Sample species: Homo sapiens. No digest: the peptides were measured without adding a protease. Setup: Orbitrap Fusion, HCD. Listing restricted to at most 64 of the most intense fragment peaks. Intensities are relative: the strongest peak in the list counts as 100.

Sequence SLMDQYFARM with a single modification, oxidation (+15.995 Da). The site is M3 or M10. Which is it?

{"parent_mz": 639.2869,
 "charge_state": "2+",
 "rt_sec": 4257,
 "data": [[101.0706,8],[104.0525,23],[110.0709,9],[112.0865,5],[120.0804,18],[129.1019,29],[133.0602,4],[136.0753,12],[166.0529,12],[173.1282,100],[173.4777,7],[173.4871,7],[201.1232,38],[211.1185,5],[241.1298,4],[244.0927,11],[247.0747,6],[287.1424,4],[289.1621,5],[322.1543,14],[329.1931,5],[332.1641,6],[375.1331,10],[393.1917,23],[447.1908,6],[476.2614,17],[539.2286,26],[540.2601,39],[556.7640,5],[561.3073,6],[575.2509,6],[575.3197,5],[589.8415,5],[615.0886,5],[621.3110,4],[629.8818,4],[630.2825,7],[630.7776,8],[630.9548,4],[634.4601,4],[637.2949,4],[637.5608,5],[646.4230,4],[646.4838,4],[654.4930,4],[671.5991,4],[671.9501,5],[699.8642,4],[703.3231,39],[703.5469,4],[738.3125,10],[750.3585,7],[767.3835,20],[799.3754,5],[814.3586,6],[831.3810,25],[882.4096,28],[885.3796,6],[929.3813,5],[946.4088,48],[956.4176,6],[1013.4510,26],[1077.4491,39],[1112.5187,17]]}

The modification is located at M10, i.e. SLMDQYFARM(+15.99). The assignment to M10 agrees with y4 at 540.2601, y5 at 703.3231 and y7 at 946.4088, while the assignment to M3 does not.

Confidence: 0.99
Fragment assignments: 173.1282 -> a2, 946.4088 -> y7, 540.2601 -> y4, 703.3231 -> y5, 1077.4491 -> y8, 201.1232 -> b2, 882.4096 -> y7-CH4SO, 539.2286 -> y8^2, 1013.4510 -> y8-CH4SO, 831.3810 -> y6, 104.0525 -> imm(M), 393.1917 -> y3, 767.3835 -> y6-CH4SO, 120.0804 -> imm(F), 476.2614 -> y4-CH4SO, 1112.5187 -> b9, 322.1543 -> y2, 166.0529 -> y1, 136.0753 -> imm(Y), 244.0927 -> int(DQ), 738.3125 -> b6, 375.1331 -> int(MDQ), 101.0706 -> imm(Q), 630.7776 -> p-NH3^2, 630.2825 -> p-H2O^2, 885.3796 -> b7, 575.2509 -> b5, 814.3586 -> y6-NH3, 447.1908 -> b4, 332.1641 -> b3, 956.4176 -> b8, 247.0747 -> int(MD), 112.0865 -> imm(R-NH3), 929.3813 -> y7-NH3, 329.1931 -> y3-CH4SO, 556.7640 -> b9^2